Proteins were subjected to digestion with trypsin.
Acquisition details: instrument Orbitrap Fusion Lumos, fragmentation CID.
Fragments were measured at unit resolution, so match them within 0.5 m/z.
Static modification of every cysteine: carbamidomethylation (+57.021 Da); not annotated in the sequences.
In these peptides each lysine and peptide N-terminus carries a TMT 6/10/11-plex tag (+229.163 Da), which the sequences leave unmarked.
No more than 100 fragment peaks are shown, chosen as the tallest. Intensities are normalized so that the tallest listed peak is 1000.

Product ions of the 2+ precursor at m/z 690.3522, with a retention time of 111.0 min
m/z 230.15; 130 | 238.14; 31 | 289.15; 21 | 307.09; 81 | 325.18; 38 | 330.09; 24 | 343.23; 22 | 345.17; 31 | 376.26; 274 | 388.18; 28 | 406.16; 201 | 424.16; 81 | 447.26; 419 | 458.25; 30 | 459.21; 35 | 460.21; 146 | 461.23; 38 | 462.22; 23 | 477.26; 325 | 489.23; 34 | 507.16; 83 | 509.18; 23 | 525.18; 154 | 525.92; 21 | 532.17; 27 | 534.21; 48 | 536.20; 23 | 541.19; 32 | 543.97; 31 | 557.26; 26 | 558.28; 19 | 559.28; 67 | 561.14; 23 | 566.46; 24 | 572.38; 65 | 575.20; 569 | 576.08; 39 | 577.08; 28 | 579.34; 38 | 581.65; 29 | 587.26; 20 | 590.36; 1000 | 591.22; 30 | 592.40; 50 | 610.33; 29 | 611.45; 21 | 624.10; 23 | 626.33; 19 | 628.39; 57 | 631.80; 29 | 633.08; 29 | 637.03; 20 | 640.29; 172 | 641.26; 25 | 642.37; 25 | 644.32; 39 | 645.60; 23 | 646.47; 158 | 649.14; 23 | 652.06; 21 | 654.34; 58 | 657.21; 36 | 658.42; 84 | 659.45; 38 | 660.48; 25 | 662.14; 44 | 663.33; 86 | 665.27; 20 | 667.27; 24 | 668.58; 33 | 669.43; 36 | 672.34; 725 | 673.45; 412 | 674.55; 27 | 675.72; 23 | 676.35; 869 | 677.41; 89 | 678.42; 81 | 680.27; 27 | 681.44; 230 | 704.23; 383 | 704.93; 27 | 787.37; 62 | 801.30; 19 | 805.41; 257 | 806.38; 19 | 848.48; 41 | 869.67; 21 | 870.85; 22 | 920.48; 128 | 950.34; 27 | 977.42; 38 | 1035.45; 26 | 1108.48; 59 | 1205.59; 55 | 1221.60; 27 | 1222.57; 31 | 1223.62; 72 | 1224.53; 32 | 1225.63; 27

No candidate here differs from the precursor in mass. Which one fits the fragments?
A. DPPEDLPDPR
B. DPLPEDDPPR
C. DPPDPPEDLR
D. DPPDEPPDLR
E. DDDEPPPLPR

Which one? E, DDDEPPPLPR. Count the b and y ions that match: 5 for A, 5 for B, 7 for C, 5 for D and 12 for E.

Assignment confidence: 99%
Peaks accounted for: 345.17 (b1), 460.21 (b2), 461.23 (b2 13C), 557.26 (b3-18), 575.20 (b3), 576.08 (b3 13C), 579.34 (y5), 676.35 (y6), 677.41 (y6 13C), 681.44 (p-18^2+), 704.23 (b4), 787.37 (y7-18), 801.30 (b5), 805.41 (y7), 806.38 (y7 13C), 920.48 (y8), 977.42 (b7-18), 1035.45 (y9), 1108.48 (b8), 1205.59 (b9)